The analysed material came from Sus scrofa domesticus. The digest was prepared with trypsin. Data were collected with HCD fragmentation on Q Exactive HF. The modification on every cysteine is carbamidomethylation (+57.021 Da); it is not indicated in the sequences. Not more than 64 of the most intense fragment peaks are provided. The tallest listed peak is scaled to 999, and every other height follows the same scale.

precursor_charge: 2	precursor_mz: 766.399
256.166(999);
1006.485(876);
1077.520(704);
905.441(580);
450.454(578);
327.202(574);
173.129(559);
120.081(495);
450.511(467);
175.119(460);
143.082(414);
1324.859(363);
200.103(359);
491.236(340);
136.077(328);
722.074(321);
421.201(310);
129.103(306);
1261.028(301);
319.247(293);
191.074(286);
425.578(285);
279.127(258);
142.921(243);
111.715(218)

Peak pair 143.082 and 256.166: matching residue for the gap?
The gap is 113.084, which matches leucine or isoleucine (L/I), residue mass 113.084.

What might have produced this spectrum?
[Carbamyl]-VLAQATSDLVNAMR (probable, 85%)

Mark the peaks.
256.166 b2 | 1006.485 y9 | 1077.520 y10 | 905.441 y8 | 327.202 b3 | 175.119 y1 | 143.082 b1 | 200.103 internal-AQ | 491.236 y4

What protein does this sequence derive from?
Talin 2 (TLN2, A0A8D1AWZ4), residues 831 to 844; it is shared, with other genes numbering 5.

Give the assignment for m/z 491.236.
That peak, m/z 491.236, is y4: the last 4 residues (NAMR), charge 1+.

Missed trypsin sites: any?
No site was missed.

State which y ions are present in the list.
y1, y4, y8, y9 and y10.